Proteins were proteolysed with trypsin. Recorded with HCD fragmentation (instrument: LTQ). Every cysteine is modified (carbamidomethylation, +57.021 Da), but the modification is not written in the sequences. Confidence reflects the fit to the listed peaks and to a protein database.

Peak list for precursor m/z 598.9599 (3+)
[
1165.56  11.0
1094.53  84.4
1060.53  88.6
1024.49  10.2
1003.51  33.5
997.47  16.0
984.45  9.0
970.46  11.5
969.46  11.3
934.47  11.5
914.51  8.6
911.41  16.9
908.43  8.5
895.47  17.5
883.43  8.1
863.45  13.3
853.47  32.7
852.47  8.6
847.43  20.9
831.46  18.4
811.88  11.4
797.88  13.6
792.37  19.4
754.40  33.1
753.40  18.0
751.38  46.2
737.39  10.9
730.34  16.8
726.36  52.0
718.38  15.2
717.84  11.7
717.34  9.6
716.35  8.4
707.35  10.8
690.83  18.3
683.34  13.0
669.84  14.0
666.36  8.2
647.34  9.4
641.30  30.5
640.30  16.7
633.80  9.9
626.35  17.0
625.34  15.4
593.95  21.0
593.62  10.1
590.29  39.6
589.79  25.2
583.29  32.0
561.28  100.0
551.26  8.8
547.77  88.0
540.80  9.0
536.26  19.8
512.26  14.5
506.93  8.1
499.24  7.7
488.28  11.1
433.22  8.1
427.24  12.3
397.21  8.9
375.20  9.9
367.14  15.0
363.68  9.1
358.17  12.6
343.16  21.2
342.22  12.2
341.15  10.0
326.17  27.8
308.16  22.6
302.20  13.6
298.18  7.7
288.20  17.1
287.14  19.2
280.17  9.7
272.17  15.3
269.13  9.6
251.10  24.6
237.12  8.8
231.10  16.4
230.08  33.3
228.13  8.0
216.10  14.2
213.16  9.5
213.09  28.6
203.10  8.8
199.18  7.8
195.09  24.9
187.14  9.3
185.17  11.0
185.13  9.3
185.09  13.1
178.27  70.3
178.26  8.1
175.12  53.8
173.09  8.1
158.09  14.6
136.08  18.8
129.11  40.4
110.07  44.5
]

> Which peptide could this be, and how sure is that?
ETIATNAPNQ(deam)IEHAER (strong); ETIATNAPN(deam)QIEHAER (very weak)
These differ only in where the modification sits.

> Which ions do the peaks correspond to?
immonium H	110.07
y1-NH3	158.09
y1	175.12
a2	203.10
b2-H2O	213.09
b2	231.10
y2-NH3	287.14
b3-H2O	326.17
int PNQ(deam)	341.15
y3-NH3	358.17
y3	375.20
b4-H2O	397.21
y7-H2O²⁺	433.22
y8²⁺	499.24
y4	512.26
y9²⁺	547.77
y10²⁺	583.29
y11²⁺	640.30
y5	641.30
b7-H2O	683.34
y12²⁺	690.83
y13-H2O²⁺	717.34
y13-NH3²⁺	717.84
y13²⁺	726.36
y7	883.43
y8	997.47
y9	1094.53
y10	1165.56

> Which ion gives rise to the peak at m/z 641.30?
Peak m/z 641.30 -> y5: the last 5 residues (EHAER), charge 1+.

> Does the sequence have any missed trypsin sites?
The peptide contains none.

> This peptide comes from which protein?
histidine kinase (phoR, Q2KCV9), residues 90 to 105.